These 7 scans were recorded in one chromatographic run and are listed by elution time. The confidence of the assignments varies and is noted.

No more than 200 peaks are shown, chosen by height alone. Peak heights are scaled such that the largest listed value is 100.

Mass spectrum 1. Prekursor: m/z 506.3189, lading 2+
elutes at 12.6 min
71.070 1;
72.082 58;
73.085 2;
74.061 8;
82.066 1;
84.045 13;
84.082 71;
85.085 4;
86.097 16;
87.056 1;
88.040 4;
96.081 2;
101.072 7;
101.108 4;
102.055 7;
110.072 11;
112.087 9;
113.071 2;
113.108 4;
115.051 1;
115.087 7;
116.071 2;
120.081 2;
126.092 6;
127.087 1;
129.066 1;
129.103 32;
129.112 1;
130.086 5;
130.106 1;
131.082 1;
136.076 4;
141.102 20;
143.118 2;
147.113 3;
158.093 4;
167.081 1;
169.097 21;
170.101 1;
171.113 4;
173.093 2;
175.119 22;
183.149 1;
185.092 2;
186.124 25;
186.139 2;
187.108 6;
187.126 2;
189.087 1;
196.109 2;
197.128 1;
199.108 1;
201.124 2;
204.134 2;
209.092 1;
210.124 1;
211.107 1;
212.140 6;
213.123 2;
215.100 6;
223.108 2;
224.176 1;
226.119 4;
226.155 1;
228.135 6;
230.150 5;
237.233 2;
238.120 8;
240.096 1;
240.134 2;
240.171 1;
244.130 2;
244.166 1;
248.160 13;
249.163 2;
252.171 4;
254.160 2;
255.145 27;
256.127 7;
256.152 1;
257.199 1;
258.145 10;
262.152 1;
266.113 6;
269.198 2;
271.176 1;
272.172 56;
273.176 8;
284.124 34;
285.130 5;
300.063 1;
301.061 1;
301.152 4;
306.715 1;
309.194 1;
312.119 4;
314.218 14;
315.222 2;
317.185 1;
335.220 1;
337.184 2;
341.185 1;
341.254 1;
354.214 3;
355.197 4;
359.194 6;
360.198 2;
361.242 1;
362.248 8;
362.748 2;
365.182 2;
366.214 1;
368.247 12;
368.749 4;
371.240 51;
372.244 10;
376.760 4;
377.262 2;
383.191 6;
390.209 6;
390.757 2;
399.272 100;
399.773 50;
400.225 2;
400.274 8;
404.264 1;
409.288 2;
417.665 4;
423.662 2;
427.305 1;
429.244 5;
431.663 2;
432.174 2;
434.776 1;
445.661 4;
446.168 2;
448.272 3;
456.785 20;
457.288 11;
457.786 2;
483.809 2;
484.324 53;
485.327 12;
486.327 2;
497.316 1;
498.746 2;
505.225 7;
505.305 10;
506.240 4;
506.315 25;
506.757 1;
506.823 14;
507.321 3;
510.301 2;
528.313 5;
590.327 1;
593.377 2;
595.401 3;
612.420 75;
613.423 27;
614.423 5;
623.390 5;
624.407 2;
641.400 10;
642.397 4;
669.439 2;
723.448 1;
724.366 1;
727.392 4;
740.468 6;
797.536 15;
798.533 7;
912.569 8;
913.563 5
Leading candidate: VDK[Carbamidomethyl]KIVPR, probability 75% / something else, probability 25%
Precursor neutral mass: 1010.623 Da
Ions assigned: y6++ 399.272; y5 612.420; immonium K-NH3 84.082; immonium V 72.082; y2 272.172; y4 484.324; y3 371.240; y6++ isotope 399.773; y5 isotope 613.423; y2-NH3 255.145; precursor++ 506.315; y1 175.119; y7++ 456.785; immonium L/I 86.097; y6 797.536; internal K[Carbamidomethyl]K 314.218; y4 isotope 485.327; y7++ isotope 457.288; b5 641.400; y3 isotope 372.244; immonium R-NH3 112.087; y7 912.569; y2 isotope 273.176; y6++ 2nd isotope 400.274; y6 isotope 798.533; a2 187.108; b2 215.100; b6 740.468; b3-NH3 383.191; b4 528.313; b5-H2O 623.390; internal DK[Carbamidomethyl]K 429.244; y5 2nd isotope 614.423; immonium K 101.108; immonium K-NH3 isotope 85.085; y1-NH3 158.093; immonium D 88.040; internal DK[Carbamidomethyl] 301.152; y7-NH3++ 448.272; y3-NH3 354.214; y7++ 2nd isotope 457.786; y6-NH3++ 390.757; y4 2nd isotope 486.327; immonium V isotope 73.085; y2-H2O 254.160; b4-H2O 510.301; internal K[Carbamidomethyl]K isotope 315.222; internal KIV 341.254; internal K[Carbamidomethyl]KI 427.305; immonium R 129.112; b6-NH3 723.448; precursor-H2O++ 497.316; y5++ 306.715; internal VP 197.128

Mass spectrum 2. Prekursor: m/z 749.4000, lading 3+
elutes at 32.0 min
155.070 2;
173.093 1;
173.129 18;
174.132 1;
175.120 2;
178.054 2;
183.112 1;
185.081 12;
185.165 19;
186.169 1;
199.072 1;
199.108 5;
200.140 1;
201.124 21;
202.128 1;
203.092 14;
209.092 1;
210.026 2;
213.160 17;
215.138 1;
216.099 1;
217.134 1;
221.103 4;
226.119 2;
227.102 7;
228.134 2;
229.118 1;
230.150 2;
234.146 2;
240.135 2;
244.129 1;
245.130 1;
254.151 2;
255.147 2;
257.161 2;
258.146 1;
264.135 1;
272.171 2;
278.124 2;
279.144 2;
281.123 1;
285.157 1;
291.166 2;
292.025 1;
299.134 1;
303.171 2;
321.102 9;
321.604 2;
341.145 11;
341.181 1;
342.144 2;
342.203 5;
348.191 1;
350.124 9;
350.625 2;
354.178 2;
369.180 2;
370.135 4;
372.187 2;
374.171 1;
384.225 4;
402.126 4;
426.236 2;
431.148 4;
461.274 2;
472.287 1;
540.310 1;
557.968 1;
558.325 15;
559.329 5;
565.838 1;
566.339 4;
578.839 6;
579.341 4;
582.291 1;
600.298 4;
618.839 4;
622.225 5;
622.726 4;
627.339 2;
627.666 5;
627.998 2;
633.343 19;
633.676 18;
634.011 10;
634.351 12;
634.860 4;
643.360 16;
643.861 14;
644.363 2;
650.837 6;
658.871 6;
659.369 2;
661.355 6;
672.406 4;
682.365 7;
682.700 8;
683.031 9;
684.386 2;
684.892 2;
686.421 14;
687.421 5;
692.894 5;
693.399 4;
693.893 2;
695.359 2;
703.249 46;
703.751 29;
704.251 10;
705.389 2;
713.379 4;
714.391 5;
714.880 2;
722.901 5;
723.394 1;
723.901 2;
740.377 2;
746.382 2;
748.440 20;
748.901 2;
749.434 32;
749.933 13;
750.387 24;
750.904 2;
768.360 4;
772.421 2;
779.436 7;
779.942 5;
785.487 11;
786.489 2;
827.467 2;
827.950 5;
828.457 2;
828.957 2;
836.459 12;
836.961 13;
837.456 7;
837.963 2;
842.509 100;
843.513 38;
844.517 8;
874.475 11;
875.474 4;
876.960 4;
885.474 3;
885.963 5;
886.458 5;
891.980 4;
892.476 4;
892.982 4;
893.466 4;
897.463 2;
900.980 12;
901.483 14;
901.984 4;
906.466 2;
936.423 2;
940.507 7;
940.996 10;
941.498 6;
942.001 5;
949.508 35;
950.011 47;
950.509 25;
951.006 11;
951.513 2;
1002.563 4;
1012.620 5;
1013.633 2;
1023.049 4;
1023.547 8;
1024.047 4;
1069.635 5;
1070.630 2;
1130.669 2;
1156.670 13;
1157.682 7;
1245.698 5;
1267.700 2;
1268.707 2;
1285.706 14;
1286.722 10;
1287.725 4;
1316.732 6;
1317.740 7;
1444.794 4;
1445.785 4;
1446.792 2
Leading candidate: SLFPENLQADKKGRPTTAGSK with an M+1 precursor, probability 99%
Molecular formula: C97H161N29O32; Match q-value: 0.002; Precursor neutral mass: 2245.178 Da (M+1 peak); Order taken from the database: S1-L2, P15-T16, T17-A18, S20-K21
Ions assigned: y18++ isotope 950.011; y18++ 949.508; y18++ 2nd isotope 950.509; b2 201.124; y18+++ 633.343; y18+++ isotope 633.676; a2 173.129; y17++ isotope 901.483; y16++ isotope 836.961; y16++ 836.459; y18+++ 3rd isotope 634.351; y17++ 900.980; internal PEN 341.145; y18++ 3rd isotope 951.006; y9 874.475; y18+++ 2nd isotope 634.011; y18-NH3++ 940.996; y19+++ 2nd isotope 683.031; y19++ isotope 1023.547; y19+++ isotope 682.700; y16++ 2nd isotope 837.456; y18-H2O++ 940.507; y13 isotope 1317.740; y15++ 779.436; y19+++ 682.365; y13 1316.732; y13++ 658.871; y18-NH3++ isotope 941.498; y7 661.355; y14-NH3++ 714.391; y18-NH3++ 2nd isotope 942.001; y15++ isotope 779.942; y16-NH3++ 827.950; y14++ 722.901; y12 1245.698; b16++ 891.980; y14 1444.794; y9 isotope 875.474; y17++ 2nd isotope 901.984; b16++ 2nd isotope 892.982; y19++ 1023.049; y14 isotope 1445.785; y10 1002.563; b16++ isotope 892.476; y11++ isotope 566.339; y19++ 2nd isotope 1024.047; y16++ 3rd isotope 837.963; y16-NH3++ 2nd isotope 828.957; y16-H2O++ 827.467; y13++ isotope 659.369; y3 291.166; y2 234.146; y11 1130.669; y14 2nd isotope 1446.792; y16-NH3++ isotope 828.457; b13++ 714.880; internal FPE 374.171; internal PENLQ 582.291; y11++ 565.838; b2 isotope 202.128; b3 348.191; b2-H2O 183.112; y4-NH3++ 173.093; a2 isotope 174.132; internal AGS 216.099

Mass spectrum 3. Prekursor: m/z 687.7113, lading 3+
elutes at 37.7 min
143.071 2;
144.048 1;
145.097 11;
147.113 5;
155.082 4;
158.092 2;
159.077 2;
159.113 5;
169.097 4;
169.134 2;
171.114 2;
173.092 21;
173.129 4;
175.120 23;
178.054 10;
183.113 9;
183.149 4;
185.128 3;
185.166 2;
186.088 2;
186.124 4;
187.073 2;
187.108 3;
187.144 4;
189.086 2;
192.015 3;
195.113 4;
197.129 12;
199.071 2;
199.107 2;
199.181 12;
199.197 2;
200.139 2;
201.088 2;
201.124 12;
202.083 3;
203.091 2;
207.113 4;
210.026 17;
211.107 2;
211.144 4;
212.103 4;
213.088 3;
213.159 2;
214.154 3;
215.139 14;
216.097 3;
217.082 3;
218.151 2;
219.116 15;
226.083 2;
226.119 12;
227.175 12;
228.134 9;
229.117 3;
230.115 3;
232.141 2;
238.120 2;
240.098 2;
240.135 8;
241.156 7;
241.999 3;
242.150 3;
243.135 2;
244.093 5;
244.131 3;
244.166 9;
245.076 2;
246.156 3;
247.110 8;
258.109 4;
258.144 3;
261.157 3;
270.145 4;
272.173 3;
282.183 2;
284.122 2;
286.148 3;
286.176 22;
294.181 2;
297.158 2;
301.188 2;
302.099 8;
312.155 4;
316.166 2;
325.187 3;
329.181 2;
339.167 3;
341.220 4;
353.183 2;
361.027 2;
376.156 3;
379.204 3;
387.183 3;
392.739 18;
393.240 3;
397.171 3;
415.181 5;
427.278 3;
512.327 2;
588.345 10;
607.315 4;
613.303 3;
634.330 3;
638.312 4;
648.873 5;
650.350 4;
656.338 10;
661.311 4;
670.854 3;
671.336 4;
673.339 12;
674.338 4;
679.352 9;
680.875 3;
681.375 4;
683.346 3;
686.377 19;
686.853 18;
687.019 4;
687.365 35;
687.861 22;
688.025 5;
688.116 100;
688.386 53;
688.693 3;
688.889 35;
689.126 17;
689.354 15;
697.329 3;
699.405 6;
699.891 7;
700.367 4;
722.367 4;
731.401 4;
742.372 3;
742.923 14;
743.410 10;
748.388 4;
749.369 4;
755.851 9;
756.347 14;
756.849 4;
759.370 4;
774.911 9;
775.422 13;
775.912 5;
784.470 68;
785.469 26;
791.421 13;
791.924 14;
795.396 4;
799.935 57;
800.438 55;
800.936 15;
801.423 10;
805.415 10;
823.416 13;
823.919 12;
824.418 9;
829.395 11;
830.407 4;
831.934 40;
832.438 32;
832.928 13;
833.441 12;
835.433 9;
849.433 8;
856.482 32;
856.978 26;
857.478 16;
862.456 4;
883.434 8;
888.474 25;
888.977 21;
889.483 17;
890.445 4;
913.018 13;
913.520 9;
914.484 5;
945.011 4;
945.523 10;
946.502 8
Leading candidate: TALINSTGEEVAM[Oxidation]RK[Carbamidomethyl]LVR, probability 20% / TALINSTGE[Carbamidomethyl]EVAM[Oxidation]RKLVR, probability 10% / TALINSTGEE[Carbamidomethyl]VAM[Oxidation]RKLVR, probability 10% / something else, probability 60%
The doubt is over which residue is modified.
Precursor neutral mass: 2060.112 Da
Ions assigned for the first candidate: y14-CH4SO++ 799.935; y14-CH4SO++ isotope 800.438; y14++ 831.934; y14++ isotope 832.438; y15-CH4SO++ 856.482; y15-CH4SO++ isotope 856.978; y15++ 888.474; y1 175.120; b3 286.176; b2 173.092; y15++ isotope 888.977; y15++ 2nd isotope 889.483; y15-CH4SO++ 2nd isotope 857.478; y14-CH4SO++ 2nd isotope 800.936; y14-NH3++ 823.416; y16-CH4SO++ 913.018; y14-NH3++ isotope 823.919; a2 145.097; y16-CH4SO++ isotope 913.520; y13++ 774.911; y14-NH3++ 2nd isotope 824.418; y11-CH4SO++ 648.873; y16++ 945.011; y12++ 731.401; y11++ isotope 681.375; b2-H2O 155.082; y11++ 680.875; y1-NH3 158.092

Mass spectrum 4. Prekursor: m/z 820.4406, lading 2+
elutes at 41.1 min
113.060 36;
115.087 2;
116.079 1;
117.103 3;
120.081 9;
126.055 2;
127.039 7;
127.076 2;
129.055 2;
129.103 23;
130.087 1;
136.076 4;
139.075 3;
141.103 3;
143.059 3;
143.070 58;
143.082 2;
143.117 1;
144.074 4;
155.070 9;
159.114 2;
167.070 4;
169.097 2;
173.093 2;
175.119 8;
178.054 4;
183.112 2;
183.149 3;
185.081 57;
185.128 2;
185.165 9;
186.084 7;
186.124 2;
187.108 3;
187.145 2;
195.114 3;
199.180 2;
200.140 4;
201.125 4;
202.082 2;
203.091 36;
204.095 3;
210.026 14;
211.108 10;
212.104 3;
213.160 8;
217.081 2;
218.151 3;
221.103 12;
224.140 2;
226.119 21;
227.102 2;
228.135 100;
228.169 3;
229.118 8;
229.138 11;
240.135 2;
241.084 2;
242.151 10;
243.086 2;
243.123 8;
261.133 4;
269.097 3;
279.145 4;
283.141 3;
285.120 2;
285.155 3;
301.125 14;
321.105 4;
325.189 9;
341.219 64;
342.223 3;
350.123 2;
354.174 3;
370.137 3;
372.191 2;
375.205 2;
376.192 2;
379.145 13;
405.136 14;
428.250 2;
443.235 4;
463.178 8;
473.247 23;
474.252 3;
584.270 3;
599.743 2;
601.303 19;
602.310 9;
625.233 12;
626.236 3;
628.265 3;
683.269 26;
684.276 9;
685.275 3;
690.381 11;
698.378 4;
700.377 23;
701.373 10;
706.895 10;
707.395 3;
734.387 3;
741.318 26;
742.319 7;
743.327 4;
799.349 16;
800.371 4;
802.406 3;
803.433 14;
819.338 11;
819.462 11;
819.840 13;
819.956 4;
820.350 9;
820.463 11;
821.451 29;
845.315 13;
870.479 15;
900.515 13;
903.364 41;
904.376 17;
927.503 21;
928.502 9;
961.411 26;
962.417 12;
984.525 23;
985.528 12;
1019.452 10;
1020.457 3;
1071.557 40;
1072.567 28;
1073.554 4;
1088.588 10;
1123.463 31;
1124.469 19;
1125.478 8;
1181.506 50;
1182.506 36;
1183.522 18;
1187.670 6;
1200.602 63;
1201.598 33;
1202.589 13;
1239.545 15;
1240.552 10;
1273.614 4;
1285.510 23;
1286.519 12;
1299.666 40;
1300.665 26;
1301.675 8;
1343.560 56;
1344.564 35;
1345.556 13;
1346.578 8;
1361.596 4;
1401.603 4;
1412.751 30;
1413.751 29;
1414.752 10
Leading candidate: unknown
Precursor neutral mass: 1638.867 Da

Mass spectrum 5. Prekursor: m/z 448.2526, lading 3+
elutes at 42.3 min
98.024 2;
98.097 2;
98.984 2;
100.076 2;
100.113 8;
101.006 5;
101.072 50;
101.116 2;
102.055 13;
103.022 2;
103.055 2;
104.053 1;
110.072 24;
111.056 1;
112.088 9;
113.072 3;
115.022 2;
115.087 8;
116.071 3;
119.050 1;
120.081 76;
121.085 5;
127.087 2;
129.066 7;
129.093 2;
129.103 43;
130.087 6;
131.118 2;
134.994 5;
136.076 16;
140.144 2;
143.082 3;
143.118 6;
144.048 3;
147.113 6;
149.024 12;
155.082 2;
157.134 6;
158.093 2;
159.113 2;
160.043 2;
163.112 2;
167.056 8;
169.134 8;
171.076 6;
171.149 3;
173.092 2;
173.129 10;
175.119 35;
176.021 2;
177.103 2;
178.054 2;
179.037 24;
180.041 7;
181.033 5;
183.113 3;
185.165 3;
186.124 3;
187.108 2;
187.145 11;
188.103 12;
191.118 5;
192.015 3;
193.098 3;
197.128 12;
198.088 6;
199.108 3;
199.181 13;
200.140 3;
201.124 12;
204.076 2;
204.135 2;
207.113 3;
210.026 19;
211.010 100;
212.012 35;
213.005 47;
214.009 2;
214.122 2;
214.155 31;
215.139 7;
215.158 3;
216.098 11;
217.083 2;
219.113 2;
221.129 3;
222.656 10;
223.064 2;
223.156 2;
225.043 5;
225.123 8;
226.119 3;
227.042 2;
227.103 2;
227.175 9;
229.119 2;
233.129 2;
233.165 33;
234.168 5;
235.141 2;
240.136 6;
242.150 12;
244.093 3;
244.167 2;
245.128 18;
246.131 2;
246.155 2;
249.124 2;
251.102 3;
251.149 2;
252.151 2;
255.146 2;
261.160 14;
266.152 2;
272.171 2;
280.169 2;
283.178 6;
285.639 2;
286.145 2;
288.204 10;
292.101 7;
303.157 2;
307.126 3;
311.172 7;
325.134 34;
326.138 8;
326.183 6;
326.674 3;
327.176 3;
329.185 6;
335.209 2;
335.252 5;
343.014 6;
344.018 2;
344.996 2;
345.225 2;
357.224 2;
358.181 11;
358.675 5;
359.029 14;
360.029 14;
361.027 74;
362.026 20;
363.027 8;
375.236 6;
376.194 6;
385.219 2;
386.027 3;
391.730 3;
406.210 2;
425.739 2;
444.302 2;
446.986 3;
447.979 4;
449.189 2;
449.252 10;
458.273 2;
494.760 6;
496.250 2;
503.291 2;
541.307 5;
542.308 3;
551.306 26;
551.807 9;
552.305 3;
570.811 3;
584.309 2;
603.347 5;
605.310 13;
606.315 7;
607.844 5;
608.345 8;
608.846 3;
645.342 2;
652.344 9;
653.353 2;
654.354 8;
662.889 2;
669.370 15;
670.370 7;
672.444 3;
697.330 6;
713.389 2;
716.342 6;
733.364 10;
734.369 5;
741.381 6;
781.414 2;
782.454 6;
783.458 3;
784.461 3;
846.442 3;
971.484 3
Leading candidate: QIE[Carbamidomethyl]GRVVEISR, probability 35% / QIEGRVVE[Carbamidomethyl]ISR, probability 20% / something else, probability 45%
The doubt is over which residue is modified.
Precursor neutral mass: 1341.736 Da
Ions assigned for the first candidate: a1 101.072; y1 175.119; a2 214.155; y9++ 551.306; y2-NH3 245.128; immonium E 102.055; b2 242.150; immonium R-NH3 112.088; y9++ isotope 551.807; b2-NH3 225.123; y3 375.236; b9++ 541.307; y10++ 607.844; y5 603.347; y9++ 2nd isotope 552.305; a2 isotope 215.158; y1-NH3 158.093; y8++ 458.273; y2-NH3 isotope 246.131; y3-H2O 357.224

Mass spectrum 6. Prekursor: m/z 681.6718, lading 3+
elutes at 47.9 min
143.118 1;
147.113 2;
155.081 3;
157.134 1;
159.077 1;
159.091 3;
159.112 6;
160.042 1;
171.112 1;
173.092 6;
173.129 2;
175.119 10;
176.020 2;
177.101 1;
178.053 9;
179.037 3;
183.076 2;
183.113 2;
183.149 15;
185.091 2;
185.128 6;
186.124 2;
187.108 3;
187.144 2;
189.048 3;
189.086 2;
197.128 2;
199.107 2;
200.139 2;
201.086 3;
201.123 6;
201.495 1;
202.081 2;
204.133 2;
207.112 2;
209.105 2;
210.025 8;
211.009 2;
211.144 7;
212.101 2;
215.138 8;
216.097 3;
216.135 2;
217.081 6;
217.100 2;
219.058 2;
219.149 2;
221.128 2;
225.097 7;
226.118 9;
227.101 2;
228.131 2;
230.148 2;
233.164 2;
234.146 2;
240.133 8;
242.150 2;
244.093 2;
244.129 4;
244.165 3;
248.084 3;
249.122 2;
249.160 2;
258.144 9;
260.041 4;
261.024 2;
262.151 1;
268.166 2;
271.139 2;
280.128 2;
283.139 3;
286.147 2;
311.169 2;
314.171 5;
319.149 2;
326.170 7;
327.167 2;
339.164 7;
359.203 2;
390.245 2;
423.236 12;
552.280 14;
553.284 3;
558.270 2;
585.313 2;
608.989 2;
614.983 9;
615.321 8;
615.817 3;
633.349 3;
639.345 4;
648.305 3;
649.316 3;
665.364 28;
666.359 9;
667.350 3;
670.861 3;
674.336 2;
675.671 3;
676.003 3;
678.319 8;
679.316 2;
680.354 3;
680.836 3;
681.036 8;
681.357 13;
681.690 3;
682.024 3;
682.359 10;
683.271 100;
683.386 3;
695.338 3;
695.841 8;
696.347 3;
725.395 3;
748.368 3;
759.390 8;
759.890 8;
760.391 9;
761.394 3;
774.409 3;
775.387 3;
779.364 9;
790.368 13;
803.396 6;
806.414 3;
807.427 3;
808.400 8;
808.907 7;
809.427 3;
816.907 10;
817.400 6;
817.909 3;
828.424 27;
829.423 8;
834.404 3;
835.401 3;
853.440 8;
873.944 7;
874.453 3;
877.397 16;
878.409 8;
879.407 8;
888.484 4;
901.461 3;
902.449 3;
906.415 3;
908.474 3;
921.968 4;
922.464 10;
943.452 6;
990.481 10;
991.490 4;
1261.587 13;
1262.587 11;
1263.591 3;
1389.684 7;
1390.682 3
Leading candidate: EAPIDKKGNFN[Deamidated]YIEFTR, probability 95%
Molecular formula: C93H139N23O29; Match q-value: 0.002; Precursor neutral mass: 2041.994 Da; Order taken from the database: E1-A2, P3-I4, G8-F10, F15-T16
Ions assigned: y5 665.364; y6 828.424; y4 552.280; y10 1261.587; y3 423.236; y10 isotope 1262.587; y13++ 816.907; y1 175.119; y15+++ 614.983; y12++ 2nd isotope 760.391; y13-NH3++ 808.400; y12++ isotope 759.890; y6 isotope 829.423; y12++ 759.390; y15+++ isotope 615.321; y11 1389.684; internal PID 326.170; y13-NH3++ isotope 808.907; y7 943.452; a2 173.092; y15++ 921.968; y11 isotope 1390.682; y10 2nd isotope 1263.591; b2 201.086; y11++ 695.338; precursor-H2O+++ 675.671; precursor-H2O+++ isotope 676.003; y4 isotope 553.284; b2-H2O 183.076; b3-H2O 280.128

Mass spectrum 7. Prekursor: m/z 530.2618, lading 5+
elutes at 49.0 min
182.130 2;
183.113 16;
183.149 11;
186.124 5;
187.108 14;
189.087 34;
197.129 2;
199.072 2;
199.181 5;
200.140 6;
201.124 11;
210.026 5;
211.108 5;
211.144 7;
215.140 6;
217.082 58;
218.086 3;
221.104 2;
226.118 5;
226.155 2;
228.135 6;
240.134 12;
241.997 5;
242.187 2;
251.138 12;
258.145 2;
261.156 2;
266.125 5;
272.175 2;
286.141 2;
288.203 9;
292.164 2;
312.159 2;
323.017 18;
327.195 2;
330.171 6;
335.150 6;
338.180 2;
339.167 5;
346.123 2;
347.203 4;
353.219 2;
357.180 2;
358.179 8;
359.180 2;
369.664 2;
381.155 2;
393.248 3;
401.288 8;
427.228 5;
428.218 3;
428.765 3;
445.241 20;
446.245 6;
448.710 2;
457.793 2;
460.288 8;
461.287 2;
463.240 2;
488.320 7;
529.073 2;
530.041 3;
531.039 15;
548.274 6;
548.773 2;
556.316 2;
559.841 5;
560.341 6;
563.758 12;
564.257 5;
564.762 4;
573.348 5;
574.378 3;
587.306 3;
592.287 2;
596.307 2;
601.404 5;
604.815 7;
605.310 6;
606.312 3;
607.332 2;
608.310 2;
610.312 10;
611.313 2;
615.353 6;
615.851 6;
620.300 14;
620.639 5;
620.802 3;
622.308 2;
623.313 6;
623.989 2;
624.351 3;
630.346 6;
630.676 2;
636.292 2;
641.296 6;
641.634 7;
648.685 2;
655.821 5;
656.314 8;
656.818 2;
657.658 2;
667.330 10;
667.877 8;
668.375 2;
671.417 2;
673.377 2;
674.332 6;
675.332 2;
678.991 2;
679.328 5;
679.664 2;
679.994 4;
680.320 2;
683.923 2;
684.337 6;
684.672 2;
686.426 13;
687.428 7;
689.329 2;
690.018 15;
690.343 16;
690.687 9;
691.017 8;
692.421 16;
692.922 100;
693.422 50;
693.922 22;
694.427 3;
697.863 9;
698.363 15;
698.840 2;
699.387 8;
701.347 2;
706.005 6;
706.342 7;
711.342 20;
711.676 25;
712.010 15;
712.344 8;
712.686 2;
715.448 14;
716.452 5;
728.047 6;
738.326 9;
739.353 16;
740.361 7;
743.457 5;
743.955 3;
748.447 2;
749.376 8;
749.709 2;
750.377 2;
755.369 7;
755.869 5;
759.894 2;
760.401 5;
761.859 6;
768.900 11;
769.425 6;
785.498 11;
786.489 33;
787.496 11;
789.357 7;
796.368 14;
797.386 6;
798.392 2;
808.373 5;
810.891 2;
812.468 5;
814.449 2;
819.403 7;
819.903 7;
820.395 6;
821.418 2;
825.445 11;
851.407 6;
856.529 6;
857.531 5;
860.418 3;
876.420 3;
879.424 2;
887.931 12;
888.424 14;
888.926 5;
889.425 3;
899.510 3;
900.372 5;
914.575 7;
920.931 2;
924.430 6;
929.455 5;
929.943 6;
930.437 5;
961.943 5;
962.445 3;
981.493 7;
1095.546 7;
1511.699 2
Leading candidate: SVSELPIM[Oxidation]HQDWLNGK[Carbamidomethyl]EFKC[Carbamidomethyl]R, probability 30% / SVSELPIM[Oxidation]HQDWLNGKEFK[Carbamidomethyl]C[Carbamidomethyl]R, probability 5% / something else, probability 65%
The doubt is over which residue is modified.
Precursor neutral mass: 2646.273 Da
Ions assigned for the first candidate: y16+++ isotope 711.676; y16+++ 711.342; y5 739.353; y16+++ 2nd isotope 712.010; b2 187.108; y13++ 887.931; y4 610.312; y10++ 697.863; y16+++ 3rd isotope 712.344; y5 isotope 740.361; y9++ 604.815; y8 1095.546; y14+++ isotope 641.634; y11++ 755.369; y12++ isotope 819.903; y7 981.493; y12++ 819.403; y14+++ 641.296; y2 335.150; y8++ 548.274; y11++ isotope 755.869; y15+++ isotope 679.328; b17+++ 679.994; y15+++ 2nd isotope 679.664; y8++ isotope 548.773; y13-NH3++ 879.424; y4 isotope 611.313; y12-NH3++ 810.891; y3 463.240; y15+++ 678.991; y10-NH3++ 689.329; y9-NH3++ 596.307; y13+++ 592.287

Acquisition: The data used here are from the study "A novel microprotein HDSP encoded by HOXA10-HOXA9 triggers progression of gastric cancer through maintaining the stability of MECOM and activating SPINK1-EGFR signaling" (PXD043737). This one is from Homo sapiens. Protease: trypsin. Data were collected with HCD fragmentation on Q Exactive HF.